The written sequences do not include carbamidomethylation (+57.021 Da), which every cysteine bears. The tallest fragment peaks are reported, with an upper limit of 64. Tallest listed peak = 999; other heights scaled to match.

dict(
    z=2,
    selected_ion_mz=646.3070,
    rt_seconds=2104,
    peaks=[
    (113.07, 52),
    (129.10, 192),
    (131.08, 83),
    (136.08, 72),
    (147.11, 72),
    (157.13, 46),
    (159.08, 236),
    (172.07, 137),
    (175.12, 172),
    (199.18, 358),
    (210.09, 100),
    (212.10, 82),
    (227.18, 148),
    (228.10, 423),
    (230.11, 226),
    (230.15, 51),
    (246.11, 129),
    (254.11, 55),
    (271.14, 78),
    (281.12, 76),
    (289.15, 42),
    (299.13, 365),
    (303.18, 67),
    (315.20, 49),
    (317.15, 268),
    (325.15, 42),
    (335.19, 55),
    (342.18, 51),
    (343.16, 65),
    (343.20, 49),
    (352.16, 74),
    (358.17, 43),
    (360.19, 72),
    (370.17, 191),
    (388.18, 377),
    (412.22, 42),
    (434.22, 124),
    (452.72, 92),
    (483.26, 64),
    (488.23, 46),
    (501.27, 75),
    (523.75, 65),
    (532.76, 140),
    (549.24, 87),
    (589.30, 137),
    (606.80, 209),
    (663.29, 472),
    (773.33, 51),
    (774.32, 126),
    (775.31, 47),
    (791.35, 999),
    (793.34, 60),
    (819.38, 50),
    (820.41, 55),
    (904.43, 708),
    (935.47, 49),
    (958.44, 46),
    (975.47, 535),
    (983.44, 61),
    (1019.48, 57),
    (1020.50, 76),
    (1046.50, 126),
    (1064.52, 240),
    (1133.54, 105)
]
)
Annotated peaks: 131.08: a2, 159.08: b2, 175.12: y1, 212.10: internal-SAA-H2O, 228.10: b3-H2O, 230.11: internal-SAA, 246.11: b3, 289.15: a4, 299.13: b4-H2O, 303.18: y2, 317.15: b4, 343.20: internal-SAAI, 360.19: a5, 370.17: b5-H2O, 388.18: b5, 434.22: y3, 452.72: y7^2+, 483.26: b6-H2O, 488.23: y8^2+, 501.27: b6, 523.75: y9^2+, 549.24: y4, 663.29: y5, 773.33: y6-H2O, 774.32: y6-NH3, 791.35: y6, 904.43: y7, 958.44: y8-NH3, 975.47: y8, 1046.50: y9, 1133.54: y10
Best candidate: ASSAAIQNDMQR
Confidence in the match: secure, 99%
Modifications: none; Formula: C50H86N18O20S; Calculated monoisotopic mass: 1290.5986 Da; Mass error: +0.6 ppm; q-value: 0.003; Source protein: Isocitrate dehydrogenase [NAD] subunit, mitochondrial (WBGene00098570, A0A2A6BXZ8); Location: 23-34; Peptide ends: one end was not made by the enzyme; Order taken from the database: A1-S2

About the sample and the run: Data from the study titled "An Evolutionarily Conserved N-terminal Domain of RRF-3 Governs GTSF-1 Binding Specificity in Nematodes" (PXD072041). The study's record names Caenorhabditis briggsae and Pristionchus pacificus. The sample: material: whole animals (gravid adults); genotype: wild type; treatment: IgG control (rabbit IgG); time: adult; extract: immunoprecipitation. Protease for the digest: trypsin. Acquisition: HCD on Q Exactive Plus.